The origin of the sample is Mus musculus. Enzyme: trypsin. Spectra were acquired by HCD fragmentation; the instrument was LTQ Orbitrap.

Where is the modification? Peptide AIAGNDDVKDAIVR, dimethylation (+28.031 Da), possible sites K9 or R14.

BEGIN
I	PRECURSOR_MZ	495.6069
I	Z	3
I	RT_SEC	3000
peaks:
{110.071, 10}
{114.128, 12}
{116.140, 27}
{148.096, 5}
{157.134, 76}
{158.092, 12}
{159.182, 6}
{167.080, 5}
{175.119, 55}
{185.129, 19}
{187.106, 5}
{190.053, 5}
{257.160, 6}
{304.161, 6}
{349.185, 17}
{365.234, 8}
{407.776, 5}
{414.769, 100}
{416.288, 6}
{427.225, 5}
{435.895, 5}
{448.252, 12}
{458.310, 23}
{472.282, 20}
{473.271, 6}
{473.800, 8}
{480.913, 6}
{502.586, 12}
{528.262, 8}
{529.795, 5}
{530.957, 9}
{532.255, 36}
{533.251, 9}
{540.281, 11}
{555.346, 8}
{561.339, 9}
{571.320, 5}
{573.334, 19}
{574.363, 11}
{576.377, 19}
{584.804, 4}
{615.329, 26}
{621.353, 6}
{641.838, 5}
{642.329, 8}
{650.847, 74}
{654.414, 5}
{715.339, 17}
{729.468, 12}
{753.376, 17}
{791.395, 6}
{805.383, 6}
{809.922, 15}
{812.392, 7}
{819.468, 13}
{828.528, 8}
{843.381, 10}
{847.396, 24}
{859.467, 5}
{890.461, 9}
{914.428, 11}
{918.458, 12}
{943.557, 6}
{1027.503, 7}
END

What is seen for y1 at 175.119, y4 at 458.310 and y5 at 573.334 fits K9 and does not fit R14. The modified site is K9, giving AIAGNDDVK(+28.03)DAIVR.

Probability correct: 90%
Explained peaks: [(157.134, "a2"), (158.092, "y1-NH3"), (175.119, "y1"), (185.129, "b2"), (257.160, "y2-NH3"), (365.234, "y6^2+"), (414.769, "y7^2+"), (458.310, "y4"), (472.282, "y8^2+"), (529.795, "y9^2+"), (573.334, "y5"), (615.329, "y11^2+"), (641.838, "y12-H2O^2+"), (642.329, "y12-NH3^2+"), (650.847, "y12^2+"), (729.468, "y6"), (828.528, "y7"), (943.557, "y8"), (1027.503, "b10")]